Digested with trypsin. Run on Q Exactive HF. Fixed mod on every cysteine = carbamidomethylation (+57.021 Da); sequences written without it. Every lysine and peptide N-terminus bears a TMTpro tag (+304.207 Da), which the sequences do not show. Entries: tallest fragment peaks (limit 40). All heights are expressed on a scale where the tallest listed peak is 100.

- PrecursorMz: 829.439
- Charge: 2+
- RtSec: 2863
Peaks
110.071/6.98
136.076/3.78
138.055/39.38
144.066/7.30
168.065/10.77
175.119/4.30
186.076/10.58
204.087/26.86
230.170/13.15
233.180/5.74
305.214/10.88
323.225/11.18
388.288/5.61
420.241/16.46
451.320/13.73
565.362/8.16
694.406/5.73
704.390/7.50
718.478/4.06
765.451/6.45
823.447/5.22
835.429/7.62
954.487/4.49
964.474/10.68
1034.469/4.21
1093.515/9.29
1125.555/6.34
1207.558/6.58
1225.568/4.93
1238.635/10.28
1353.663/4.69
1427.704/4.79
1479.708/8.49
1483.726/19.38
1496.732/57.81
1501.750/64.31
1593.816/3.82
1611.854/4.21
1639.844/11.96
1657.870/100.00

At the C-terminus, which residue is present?
Lysine [K].

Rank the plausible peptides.
- DLGNMEENK: 0.99

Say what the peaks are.
305.21 tag ion, 420.24 b1, 451.32 y1, 565.36 y2, 694.41 y3, 704.39 b4, 823.45 y4, 835.43 b5, 954.49 y5, 964.47 b6, 1093.52 b7, 1125.56 y7, 1207.56 b8, 1238.64 y8, 1657.87 parent

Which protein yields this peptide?
CD166 antigen (Alcam, O35112), residues 564 to 572.

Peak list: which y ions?
y1, y2, y3, y4, y5, y7 and y8.

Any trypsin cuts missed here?
None.

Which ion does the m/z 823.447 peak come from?
The signal at m/z 823.447 is annotated y4: the last 4 residues (EENK), charge 1+.